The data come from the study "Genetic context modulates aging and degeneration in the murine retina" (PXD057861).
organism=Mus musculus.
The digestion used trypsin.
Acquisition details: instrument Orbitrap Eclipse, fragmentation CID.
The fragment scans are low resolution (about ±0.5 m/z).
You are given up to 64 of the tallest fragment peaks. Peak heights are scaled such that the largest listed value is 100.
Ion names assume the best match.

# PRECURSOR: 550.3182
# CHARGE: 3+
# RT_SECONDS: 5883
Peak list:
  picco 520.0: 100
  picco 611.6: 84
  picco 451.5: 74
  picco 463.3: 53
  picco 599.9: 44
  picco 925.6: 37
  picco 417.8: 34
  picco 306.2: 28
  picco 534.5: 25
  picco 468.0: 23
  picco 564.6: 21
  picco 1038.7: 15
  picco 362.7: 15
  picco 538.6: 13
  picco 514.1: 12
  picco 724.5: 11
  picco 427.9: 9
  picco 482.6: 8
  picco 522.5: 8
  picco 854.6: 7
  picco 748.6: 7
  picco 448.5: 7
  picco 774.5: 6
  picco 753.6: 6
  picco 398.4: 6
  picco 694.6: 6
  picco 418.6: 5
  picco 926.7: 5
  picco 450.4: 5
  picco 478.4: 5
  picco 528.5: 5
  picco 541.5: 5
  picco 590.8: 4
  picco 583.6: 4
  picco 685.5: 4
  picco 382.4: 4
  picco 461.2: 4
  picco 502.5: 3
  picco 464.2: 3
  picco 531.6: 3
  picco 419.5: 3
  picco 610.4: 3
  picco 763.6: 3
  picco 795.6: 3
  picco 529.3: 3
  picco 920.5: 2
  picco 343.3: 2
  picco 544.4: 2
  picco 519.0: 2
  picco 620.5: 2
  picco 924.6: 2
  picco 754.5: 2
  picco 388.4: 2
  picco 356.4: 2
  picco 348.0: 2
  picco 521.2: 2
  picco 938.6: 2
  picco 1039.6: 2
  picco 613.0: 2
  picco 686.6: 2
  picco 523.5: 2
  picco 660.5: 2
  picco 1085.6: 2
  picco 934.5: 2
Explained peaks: 306.2 y(2)²⁺, 362.7 y(3)²⁺, 398.4 y(4)²⁺, 427.9 b(4)²⁺, 451.5 y(1), 463.3 b(5)²⁺, 478.4 y(5)²⁺, 520.0 b(6)²⁺, 531.6 b(2), 599.9 b(7)²⁺, 611.6 y(2), 694.6 b(3), 724.5 y(3), 795.6 y(4), 854.6 b(4), 925.6 b(5), 926.7 b(5) iso1, 1038.7 b(6), 1039.6 b(6) iso1
Proposed peptide: (tmtpro)-LLYC(cam)ALC(cam)K(tmtpro) [near certain]
PTMs: a TMTpro tag on the N-terminus, carbamidomethylation on C4, carbamidomethylation on C7 and a TMTpro tag on K8; Molecular formula: C62[13C]14H127N13[15N]4O18S2; Precursor mass error: -0.6 ppm; Intensity explained: 66%; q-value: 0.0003; Order not fixed by the main ion series: L1-L2